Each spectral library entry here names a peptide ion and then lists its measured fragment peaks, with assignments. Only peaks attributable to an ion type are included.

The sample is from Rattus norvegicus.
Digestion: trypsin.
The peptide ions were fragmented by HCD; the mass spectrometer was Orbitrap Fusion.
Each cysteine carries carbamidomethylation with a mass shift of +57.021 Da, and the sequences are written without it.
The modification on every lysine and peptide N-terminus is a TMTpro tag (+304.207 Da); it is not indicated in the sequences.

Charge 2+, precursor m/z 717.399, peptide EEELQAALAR
158.092 19 y1-NH3
175.119 100 y1
229.129 20 y2-NH3
242.150 12 int(LQ)
246.156 19 y2
305.214 15 intact tag
342.213 13 y3-NH3
359.240 10 y3
406.262 14 a1
430.277 15 y4
434.257 24 b1
501.314 17 y5
563.299 21 b2
629.372 11 y6
692.342 82 b3
742.457 46 y7
805.426 34 b4
871.499 32 y8
933.484 23 b5
1000.542 41 y9
1004.521 20 b6
1075.559 23 b7
Estimated probability: 99%

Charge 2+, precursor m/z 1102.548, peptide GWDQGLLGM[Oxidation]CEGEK
305.214 42 intact tag
362.236 47 b1
451.320 77 y1
520.320 17 a2
548.315 18 b2
580.362 12 y2
637.383 47 y3
663.341 100 b3
763.405 11 a4
766.426 14 y4
791.400 25 b4
848.421 47 b5
926.458 14 y5
933.510 26 a6
961.505 60 b6
1009.492 13 y6-CH4SO
1046.594 11 a7
1066.514 44 y7-CH4SO
1070.550 56 precursor-CH4SO^2
1074.589 31 b7
1130.512 18 y7
1131.612 14 b8
1179.595 19 y8-CH4SO
1349.701 9 y10-CH4SO
Estimated probability: 99%

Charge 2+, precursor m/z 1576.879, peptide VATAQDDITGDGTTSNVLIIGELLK
300.155 7 int(IGE)
301.151 5 int(TAQ)
305.214 36 intact tag
376.288 34 a1
404.283 96 b1
413.239 7 int(IIGE)
451.320 100 y1
475.320 51 b2
548.372 7 a3
558.357 5 b3-H2O
564.403 43 y2
576.367 37 b3
619.408 4 a4
629.394 6 b4-H2O
647.404 26 b4
677.487 35 y3
747.469 5 a5
775.462 16 b5
806.529 9 y4
863.551 61 y5
890.489 24 b6
976.634 31 y6
1005.516 44 b7
1089.718 15 y7
1090.606 5 a8
1118.599 22 b8
1202.802 9 y8
1219.647 12 b9
1391.695 8 b11
Estimated probability: 99%

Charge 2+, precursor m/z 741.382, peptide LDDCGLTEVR
158.092 13 y1-NH3
175.119 68 y1
231.097 6 int(TE)
257.161 16 y2-NH3
274.187 96 y2
305.214 16 intact tag
390.303 10 a1
403.230 6 y3
418.298 17 b1
487.251 5 y4-NH3
504.277 8 y4
533.325 20 b2
648.352 24 b3
674.383 12 y6
808.383 9 b4
817.387 6 y7-NH3
834.413 100 y7
865.404 29 b5
949.440 53 y8
950.494 7 a6
978.487 11 b6
1064.467 14 y9
1208.577 9 b8
Estimated probability: 99%